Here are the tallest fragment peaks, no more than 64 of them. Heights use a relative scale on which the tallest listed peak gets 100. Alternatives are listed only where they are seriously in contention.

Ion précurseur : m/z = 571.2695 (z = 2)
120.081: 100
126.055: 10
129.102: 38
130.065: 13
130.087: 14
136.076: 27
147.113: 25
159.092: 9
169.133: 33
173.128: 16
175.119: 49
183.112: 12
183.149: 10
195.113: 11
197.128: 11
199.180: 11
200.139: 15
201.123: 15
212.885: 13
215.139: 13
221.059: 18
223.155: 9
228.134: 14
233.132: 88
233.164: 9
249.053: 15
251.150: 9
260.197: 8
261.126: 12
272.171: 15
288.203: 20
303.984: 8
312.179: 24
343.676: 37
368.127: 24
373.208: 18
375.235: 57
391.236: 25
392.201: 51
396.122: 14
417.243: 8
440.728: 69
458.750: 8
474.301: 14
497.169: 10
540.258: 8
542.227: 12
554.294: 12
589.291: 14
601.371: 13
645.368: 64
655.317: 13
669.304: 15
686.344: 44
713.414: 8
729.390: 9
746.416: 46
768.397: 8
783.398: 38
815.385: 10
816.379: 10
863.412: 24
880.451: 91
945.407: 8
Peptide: C(triox)PFTGNVSIR (confidence 85%) / another sequence or form (confidence 15%)
Modifications: trioxidation on C1
Monoisotopic mass: 1140.5234 Da
Explained intensity: 30%
From protein: Small ribosomal subunit protein uS17 (RPS11, P62280)
Protein positions: 60-69
Precursor neutral mass: 1140.524 Da
Ions assigned:
120.081	immonium F
645.368	y6
375.235	y3
175.119	y1
746.416	y7
368.127	a3
288.203	y2
221.059	a2
249.053	b2
396.122	b3
474.301	y4
497.169	b4
729.390	y7-NH3

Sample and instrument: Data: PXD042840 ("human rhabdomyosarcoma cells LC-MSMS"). The sample comes from Homo sapiens. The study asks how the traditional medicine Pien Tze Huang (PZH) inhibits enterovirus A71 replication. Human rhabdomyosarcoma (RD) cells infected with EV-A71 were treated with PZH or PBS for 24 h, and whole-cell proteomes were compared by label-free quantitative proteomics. Conditions of this sample: run type: blank. Proteolytic enzyme: trypsin. MS instrument: Q Exactive HF | fragmentation: HCD.